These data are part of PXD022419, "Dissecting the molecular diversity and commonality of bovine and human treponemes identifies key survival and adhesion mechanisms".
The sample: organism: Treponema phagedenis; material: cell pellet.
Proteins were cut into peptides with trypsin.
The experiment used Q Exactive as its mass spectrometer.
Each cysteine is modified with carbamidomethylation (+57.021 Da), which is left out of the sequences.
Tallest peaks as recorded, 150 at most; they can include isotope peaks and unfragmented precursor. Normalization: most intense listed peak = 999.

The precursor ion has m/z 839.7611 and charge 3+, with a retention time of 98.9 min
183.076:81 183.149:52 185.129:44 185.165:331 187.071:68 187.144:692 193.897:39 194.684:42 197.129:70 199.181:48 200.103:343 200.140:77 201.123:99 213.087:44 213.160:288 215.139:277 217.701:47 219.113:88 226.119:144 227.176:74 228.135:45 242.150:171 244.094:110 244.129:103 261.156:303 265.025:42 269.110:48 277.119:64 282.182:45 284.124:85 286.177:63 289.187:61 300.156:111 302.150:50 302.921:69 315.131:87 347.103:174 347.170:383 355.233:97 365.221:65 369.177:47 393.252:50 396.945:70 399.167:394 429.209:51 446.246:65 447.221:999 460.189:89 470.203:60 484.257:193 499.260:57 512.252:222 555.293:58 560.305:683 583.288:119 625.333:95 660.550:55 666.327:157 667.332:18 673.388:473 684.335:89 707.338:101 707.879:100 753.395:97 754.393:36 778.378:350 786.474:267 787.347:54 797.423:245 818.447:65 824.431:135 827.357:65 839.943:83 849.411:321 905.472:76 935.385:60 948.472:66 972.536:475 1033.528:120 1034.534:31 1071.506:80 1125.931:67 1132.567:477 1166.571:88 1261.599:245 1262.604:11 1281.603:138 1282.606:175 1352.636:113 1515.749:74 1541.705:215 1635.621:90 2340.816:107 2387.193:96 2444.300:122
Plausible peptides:
1. TIAPDWILQAFECGELLIGENK [0.99]
PTMs: only the fixed ones
Chemical formula: C114H177N27O35S
Error: -0.3 ppm
Share of listed intensity explained: 55%
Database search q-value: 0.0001
Fragment annotation:
  261.16 y2
  447.22 y4
  560.31 y5
  673.39 y6
  786.47 y7
  972.54 y9
  1132.57 y10
  215.14 b2
  286.18 b3
  684.34 b6
  797.42 b7
  244.13 y2-NH3
  429.21 y4-H2O
  197.13 b2-H2O
  365.22 b4-H2O
  666.33 b6-H2O
  187.14 a2
  185.13 internal-IA
  187.07 internal-GE
  199.18 internal-IL-CO
  213.09 internal-PD
  219.11 internal-AF
  227.18 internal-IL
  242.15 internal-LQ
  244.09 internal-EN
  277.12 internal-FE
  282.18 internal-IAP
  284.12 internal-APD
  300.16 internal-GEL
  347.10 internal-ECG
  355.23 internal-ILQ
  399.17 internal-PDW
  460.19 internal-CGEL
  470.20 internal-APDW
  512.25 internal-PDWI
  625.33 internal-PDWIL
  753.40 internal-PDWILQ
  667.33 b6-H2O isotope
  754.39 internal-PDWILQ isotope
Probably co-isolated: AQFVPLPVSVSVEFAVAATDCIAK (3+), giving b2 200.10, b3 347.17, y6 707.34, y7 778.38, y8 849.41